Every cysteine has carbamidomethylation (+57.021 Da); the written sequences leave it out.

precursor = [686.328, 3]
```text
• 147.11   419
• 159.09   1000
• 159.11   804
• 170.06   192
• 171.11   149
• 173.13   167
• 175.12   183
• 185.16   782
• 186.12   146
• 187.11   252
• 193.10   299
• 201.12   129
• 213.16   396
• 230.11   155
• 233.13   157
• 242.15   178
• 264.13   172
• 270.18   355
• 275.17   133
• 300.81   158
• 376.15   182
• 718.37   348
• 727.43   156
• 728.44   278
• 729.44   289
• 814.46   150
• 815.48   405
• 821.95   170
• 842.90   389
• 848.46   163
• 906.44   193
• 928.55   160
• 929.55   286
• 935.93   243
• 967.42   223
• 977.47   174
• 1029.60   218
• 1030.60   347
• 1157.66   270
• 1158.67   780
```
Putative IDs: not identified
Precursor neutral mass: 2055.962 Da

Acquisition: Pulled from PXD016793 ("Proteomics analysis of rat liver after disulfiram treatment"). Organism: Rattus norvegicus. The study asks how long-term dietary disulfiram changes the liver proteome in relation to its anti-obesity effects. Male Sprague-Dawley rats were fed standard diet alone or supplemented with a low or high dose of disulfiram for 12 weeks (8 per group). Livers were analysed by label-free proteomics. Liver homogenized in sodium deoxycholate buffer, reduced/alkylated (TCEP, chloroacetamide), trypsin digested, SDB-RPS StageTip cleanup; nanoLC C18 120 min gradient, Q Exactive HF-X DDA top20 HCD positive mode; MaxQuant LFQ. Recorded for this sample: strain: Sprague-Dawley; material: liver; treatment: none (standard diet alone); dose: 0 mg/kg body weight; medium: standard diet; time: 12 weeks. The proteins had been digested by trypsin. Fragmentation by HCD.